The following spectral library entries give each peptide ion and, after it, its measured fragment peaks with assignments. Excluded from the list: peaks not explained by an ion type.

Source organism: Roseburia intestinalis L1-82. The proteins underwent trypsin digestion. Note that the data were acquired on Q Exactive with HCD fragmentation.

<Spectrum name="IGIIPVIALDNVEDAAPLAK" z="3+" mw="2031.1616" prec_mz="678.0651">
<mz>147.113 157.133 169.097 169.133 171.113 183.149 185.128 197.128 200.139 201.123 211.144 218.150 229.118 230.077 282.181 284.197 300.155 310.212 331.234 343.161 353.219 369.286 381.249 397.281 410.276 414.198 423.296 428.286 466.340 494.333 499.324 570.361 593.402 609.361 685.387 706.485 777.522 796.420 814.430 913.500 1027.542 1119.678 1142.568 1255.646 1326.690</mz>
<i>5 9 4 28 13 15 11 40 5 6 17 26 7 8 21 73 6 32 5 8 4 19 30 16 5 4 5 100 5 17 19 22 21 14 37 10 8 9 58 7 6 5 9 4 5</i>
<assignment>"y1" "internal-IA-CO" "internal-AP" "internal-PV-CO" "b2" "internal-IP-CO" "internal-IA" "internal-PV" "y2-H2O" "y2-NH3" "internal-IP" "y2" "internal-LD" "internal-DN" "internal-APL" "b3" "internal-ALD" "internal-IPV" "y3" "internal-LDN" "internal-AAPL" "a4" "internal-GIIP" "b4" "y4-H2O" "internal-ALDN" "internal-IIPV" "y4" "a5" "b5" "y5" "y6" "b6" "internal-PVIALD" "y7" "b7" "b8" "y8-H2O" "y8" "y9" "y10" "b11" "y11" "y12" "y13"</assignment>
</Spectrum>
Match confidence: 99%

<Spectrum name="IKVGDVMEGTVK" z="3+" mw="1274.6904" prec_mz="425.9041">
<mz>102.055 104.053 129.102 130.086 147.113 242.186 246.181 257.155 270.108 272.124 288.119 347.229 371.192 382.208 386.240 400.219 404.250 513.304 515.283 533.293 612.372 664.333 935.450</mz>
<i>21 78 100 22 41 7 14 5 10 14 9 5 9 8 9 6 24 12 17 46 14 17 5</i>
<assignment>"E immonium" "M immonium" "y1-H2O" "y1-NH3" "y1" "b2" "y2" "b5++" "internal-EGT-H2O" "internal-VGD" "internal-EGT" "y3" "internal-VGDV" "y7++" "y4-H2O" "internal-KVGD" "y4" "b5" "y5-H2O" "y5" "b6" "y6" "y9"</assignment>
</Spectrum>
Match confidence: 99%

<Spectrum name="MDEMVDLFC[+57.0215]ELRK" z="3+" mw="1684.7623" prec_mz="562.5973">
<mz>120.081 129.102 147.113 200.139 219.080 247.074 303.214 346.143 376.117 416.298 483.267 545.342 590.314 655.834 705.370 852.440 965.523 1080.551 1179.620</mz>
<i>89 37 38 42 41 58 15 37 82 28 17 30 27 17 98 100 50 97 32</i>
<assignment>"F immonium" "y1-H2O" "y1" "y3-NH3++" "a2" "b2" "y2" "internal-MVD" "b3" "y3" "y7++" "y4" "y9++" "y10++" "y5" "y6" "y7" "y8" "y9"</assignment>
</Spectrum>
Match confidence: 99%

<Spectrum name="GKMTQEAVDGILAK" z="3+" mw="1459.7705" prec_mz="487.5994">
<mz>101.071 102.055 104.053 129.102 130.086 143.118 147.113 171.113 186.124 200.139 201.087 201.124 215.102 218.150 230.113 258.108 272.124 284.197 286.140 299.153 317.164 331.234 338.161 385.208 399.223 418.212 490.197 501.340 546.271 616.366 657.302 675.312 715.434 728.339 729.328 746.350 786.472</mz>
<i>15 34 15 81 18 24 35 15 33 11 7 8 9 51 11 7 12 13 51 10 9 55 9 7 17 8 6 51 11 100 6 25 45 8 6 27 15</i>
<assignment>"Q immonium" "E immonium" "M immonium" "y1-H2O" "y1-NH3" "internal-AV-CO" "y1" "internal-AV" "b2" "y2-H2O" "internal-EA" "y2-NH3" "internal-VD" "y2" "internal-TQ" "internal-QE" "internal-VDG" "internal-GIL" "internal-AVD" "b3-H2O" "b3" "y3" "b6++" "internal-VDGI" "internal-DGIL" "b4" "internal-MTQE" "y5" "b5" "y6" "b6-H2O" "b6" "y7" "b7-H2O" "b7-NH3" "b7" "y8"</assignment>
</Spectrum>
Match confidence: 99%